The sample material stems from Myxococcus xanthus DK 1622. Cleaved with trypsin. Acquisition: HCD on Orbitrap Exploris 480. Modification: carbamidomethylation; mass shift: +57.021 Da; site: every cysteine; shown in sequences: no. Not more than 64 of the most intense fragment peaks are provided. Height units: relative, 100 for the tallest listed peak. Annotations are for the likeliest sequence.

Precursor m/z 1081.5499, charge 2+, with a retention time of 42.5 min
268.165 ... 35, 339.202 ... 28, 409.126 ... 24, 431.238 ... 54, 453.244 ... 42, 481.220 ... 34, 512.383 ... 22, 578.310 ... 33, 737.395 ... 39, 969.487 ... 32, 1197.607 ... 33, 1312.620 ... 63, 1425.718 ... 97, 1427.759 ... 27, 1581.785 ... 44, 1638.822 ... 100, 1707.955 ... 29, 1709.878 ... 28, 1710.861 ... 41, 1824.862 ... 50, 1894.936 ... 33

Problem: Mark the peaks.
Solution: y4 (431.238); y5 (578.310); y8 (969.487); y10 (1197.607); y11 (1312.620); y12 (1425.718); y14 (1581.785); y15 (1638.822); y16 (1709.878); y18 (1894.936); b3 (268.165); b4 (339.202); b5 (453.244); b9 (737.395)

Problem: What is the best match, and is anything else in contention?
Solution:
1. APVANAGGVLDDLDYLFGQAR, probability 0.99

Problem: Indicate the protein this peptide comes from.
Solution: General secretion protein E N-terminal domain protein (MXAN_6863, Q1CX93), residues 231 to 251.